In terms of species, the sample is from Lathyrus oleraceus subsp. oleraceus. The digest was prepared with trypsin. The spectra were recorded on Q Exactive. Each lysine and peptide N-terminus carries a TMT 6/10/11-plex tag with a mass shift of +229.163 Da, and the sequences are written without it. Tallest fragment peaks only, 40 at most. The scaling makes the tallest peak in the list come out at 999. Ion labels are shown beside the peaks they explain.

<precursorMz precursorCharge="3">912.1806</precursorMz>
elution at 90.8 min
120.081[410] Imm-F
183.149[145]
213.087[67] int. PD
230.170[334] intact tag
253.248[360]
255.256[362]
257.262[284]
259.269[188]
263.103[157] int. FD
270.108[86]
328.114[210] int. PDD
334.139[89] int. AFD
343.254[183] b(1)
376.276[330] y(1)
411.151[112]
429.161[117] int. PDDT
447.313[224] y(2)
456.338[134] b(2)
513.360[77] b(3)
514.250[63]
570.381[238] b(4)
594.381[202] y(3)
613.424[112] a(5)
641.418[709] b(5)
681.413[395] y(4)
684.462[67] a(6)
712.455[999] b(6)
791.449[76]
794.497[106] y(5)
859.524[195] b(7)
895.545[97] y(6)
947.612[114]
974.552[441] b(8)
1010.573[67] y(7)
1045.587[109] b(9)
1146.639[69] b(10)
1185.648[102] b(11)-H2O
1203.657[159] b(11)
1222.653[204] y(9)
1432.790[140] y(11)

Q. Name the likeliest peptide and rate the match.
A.
#1 LLGGAAFDATGVPLPDDTLSFAK 0.90